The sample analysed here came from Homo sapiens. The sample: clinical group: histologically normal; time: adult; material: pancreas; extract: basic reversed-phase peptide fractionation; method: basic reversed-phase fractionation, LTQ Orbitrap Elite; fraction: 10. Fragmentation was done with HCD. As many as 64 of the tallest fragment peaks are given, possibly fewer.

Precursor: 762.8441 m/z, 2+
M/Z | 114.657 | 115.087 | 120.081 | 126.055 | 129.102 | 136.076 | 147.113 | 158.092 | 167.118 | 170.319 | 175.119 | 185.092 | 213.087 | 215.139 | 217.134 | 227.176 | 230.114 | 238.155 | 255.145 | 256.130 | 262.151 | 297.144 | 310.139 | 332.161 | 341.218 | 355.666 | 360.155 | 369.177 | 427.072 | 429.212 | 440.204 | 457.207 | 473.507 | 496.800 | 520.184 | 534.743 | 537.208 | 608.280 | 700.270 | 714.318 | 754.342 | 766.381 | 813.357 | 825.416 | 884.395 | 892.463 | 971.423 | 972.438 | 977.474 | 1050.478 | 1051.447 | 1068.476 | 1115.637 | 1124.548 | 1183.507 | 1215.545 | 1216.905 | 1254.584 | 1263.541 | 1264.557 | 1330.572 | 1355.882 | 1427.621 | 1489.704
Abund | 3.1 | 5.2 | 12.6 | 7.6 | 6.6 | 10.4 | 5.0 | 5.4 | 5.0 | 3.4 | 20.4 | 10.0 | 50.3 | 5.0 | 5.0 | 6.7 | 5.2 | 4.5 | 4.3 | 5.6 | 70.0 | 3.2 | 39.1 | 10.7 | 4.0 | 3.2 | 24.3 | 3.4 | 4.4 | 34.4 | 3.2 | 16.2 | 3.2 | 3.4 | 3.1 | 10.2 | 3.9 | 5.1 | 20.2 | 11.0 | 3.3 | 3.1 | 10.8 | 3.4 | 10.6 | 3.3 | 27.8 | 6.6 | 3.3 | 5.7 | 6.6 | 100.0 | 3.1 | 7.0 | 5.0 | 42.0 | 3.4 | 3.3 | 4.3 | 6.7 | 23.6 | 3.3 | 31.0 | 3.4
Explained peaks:
y9 1068.476
y2 262.151
PD internal 213.087
y10 1215.545
b3 310.139
a4 429.212
y12 1427.621
y8 971.423
y3-NH3 360.155
y11 1330.572
y1 175.119
y5 700.270
b4 457.207
imm(F) 120.081
y12(2+) 714.318
y6 813.357
FPS internal 332.161
y7 884.395
imm(Y) 136.076
y9(2+) 534.743
PS internal 185.092
y9-NH3 1051.447
y9-H2O 1050.478
PSA internal 256.130
y1-NH3 158.092
y10(2+) 608.280
a2 167.118
b11 1263.541
y4 537.208
b8 825.416
y4-NH3 520.184
Suggested sequence: PPDFPSALYC[Carbamidomethyl]DSR, very high
Modified residues: carbamidomethylation on C10; Monoisotopic mass: 1523.6715 Da; Precursor error: +1.4 ppm; Matched intensity: 81%; Backbone bonds with an ion: 11 of 12; Protein: Prolargin (PRELP, P51888); Position in protein: 80-92; Species: Homo sapiens